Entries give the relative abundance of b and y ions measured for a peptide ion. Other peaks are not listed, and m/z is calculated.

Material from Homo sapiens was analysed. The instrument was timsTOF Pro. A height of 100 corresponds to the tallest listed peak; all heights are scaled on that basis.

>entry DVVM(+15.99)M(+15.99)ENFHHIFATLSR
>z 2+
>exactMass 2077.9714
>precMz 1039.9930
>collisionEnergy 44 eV
         m/z  intensidade   atribuição
======================================
     314.171           54           b3
     461.206           92           b4
     476.283           79           y4
     547.320           65           y5
     608.242           81           b5
     694.388           32           y6
     737.284           52           b6
     807.472           90           y7
     944.531           68           y8
    1081.590          100           y9
    1471.744           16          y12

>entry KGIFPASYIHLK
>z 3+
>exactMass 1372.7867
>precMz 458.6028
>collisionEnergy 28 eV
         m/z  intensidade   atribuição
======================================
     260.197           36           y2
     299.208           38           b3
     397.256           81           y3
     446.276          100           b4
     464.766           26         y8++
     510.340           40           y4
     538.300           43         y9++
     543.329           27           b5
     614.348           30        b11++
     614.366           31           b6
     673.403            6           y5
     701.398           15           b7
     760.435           44           y6
     831.472           24           y7
     928.525           14           y8

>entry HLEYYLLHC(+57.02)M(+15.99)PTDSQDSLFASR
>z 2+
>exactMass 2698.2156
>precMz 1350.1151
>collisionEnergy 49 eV
         m/z  intensidade   atribuição
======================================
     333.188           86           y3
     480.257           70           y4
     543.256           86           b4
     593.341           96           y5
     680.373          100           y6
    1010.490           19           y9

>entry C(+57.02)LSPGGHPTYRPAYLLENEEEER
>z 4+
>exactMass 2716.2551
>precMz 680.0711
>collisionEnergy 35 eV
         m/z  intensidade   atribuição
======================================
     274.122           70           b2
     304.162           48           y2
     346.148           46         y5++
     403.170           59         y6++
     433.204           29           y3
     562.247           51           y4
     572.250            7           b6
     691.289           39           y5
     709.309           15           b7
     779.367           37        b14++
     805.332           39           y6
     806.361            7           b8
     835.909           26        b15++
     905.934           15        y14++
     934.375           28           y7
     956.972           35        b17++
    1004.984          100        y16++
    1047.459           15           y8
    1073.514           24        y17++
    1102.024           50        y18++
    1130.535           33        y19++
    1160.543           21           y9
    1323.606           24          y10

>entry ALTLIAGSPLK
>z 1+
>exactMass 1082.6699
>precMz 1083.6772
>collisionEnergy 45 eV
         m/z  intensidade   atribuição
======================================
     286.176           84           b3
     357.250           28           y3
     501.303          100           y5
     512.344           46           b5
     572.340           13           y6
     583.381           87           b6
     640.403           63           b7
     685.424           91           y7
     727.435           34           b8
     899.556           30           y9
     937.572           15          b10

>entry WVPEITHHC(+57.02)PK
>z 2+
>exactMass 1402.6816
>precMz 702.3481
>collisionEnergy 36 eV
         m/z  intensidade   atribuição
======================================
     244.166            7           y2
     286.155           15           b2
     404.196           58           y3
     512.250           34           b4
     541.255          100           y4
     678.314           41           y5
     779.362           31           y6
     892.446           29           y7
    1000.500            7           b8
    1021.488           39           y8
    1118.541           65           y9
    1160.531           19           b9

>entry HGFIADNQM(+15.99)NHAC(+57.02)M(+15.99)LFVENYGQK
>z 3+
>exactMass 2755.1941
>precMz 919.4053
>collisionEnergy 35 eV
         m/z  intensidade   atribuição
======================================
     455.240           53           b4
     495.256           85           y4
     526.277           35           b5
     641.275           85        b11++
     641.304          100           b6
     676.794           76        b12++
     738.336           80        y12++
     738.342           39           y6
     837.410           93           y7
     886.869           64        b15++
     960.403           55        b16++
     984.479           57           y8
    1058.456           32        y17++
    1074.458           74        b18++
    1131.480           31        b19++
    1151.488           53        y19++
    1213.012           59        b20++
    1310.075          100        y22++

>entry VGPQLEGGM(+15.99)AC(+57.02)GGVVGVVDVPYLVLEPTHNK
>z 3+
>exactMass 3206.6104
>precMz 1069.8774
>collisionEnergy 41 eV
         m/z  intensidade   atribuição
======================================
     382.208           19           b4
     495.293           80           b5
     499.262           19           y4
     525.801           54         y9++
     596.315          100           y5
     607.332           50        y10++
     624.335           35           b6
     655.859           82        y11++
     681.357            8           b7
     705.393           73        y12++
     725.358           92           y6
     812.441           74        y14++
     838.442           24           y7
     861.975           35        y15++
     885.413           59           b9
     890.486           48        y16++
     937.510           47           y8
     940.020           54        y17++
     956.451           22          b10
     989.554           23        y18++
    1018.065           48        y19++
    1046.575           20        y20++
    1116.481           17          b11
    1126.591           18        y21++
    1173.503           22          b12
    1230.524           40          b13
    1292.649           20        y25++
    1310.710           42          y11
    1329.593           43          b14
    1477.741           18        y28++
    1485.682           34          b16
    1584.751            8          b17

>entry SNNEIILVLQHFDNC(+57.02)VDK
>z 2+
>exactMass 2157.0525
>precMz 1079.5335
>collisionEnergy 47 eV
         m/z  intensidade   atribuição
======================================
     262.140           98           y2
     521.239           64           y4
     558.252           57           b5
     635.282           45           y5
     671.336           18           b6
     750.309           80           y6
     784.420          100           b7
     883.488           75           b8
     897.377           77           y7
     996.572           71           b9
    1487.731           52          y12